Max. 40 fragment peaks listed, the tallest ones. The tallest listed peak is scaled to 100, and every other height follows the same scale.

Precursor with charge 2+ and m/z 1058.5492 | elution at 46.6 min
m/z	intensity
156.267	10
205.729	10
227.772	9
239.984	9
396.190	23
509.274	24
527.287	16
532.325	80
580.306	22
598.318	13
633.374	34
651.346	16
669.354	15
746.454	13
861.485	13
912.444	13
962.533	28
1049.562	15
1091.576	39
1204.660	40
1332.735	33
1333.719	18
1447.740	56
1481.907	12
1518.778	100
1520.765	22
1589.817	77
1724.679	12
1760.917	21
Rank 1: Q(deam)GVAGLAADQLETDLTPLFR
ID confidence: 90%
Not ruled out: none
Formula: C93H150N24O32 | Calculated monoisotopic mass: 2115.0848 Da | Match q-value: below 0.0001 | Protein match: Large ribosomal subunit assembly factor BipA (typA, A0A0D8FY38) | Order not fixed by the main ion series: Q1-L6, P17-R20
Assigned peaks: y4 at 532.325, y5 at 633.374, y6 at 746.454, y7 at 861.485, y8 at 962.533, y9 at 1091.576, y10 at 1204.660, y11 at 1332.735, y12 at 1447.740, y13 at 1518.778, y14 at 1589.817, b6 at 527.287, b7 at 598.318, b8 at 669.354, b10 at 912.444, b5-H2O at 396.190, b6-H2O at 509.274, b7-H2O at 580.306, b8-H2O at 651.346

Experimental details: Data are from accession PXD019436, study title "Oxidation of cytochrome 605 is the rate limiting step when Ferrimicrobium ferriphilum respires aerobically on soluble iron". The sample comes from Ferrimicrobium acidiphilum DSM 19497. Experimental condition: strain: DSM 19497; material: cells. Proteolytic enzyme: trypsin. The instrument was Orbitrap Fusion, and the fragmentation method was HCD.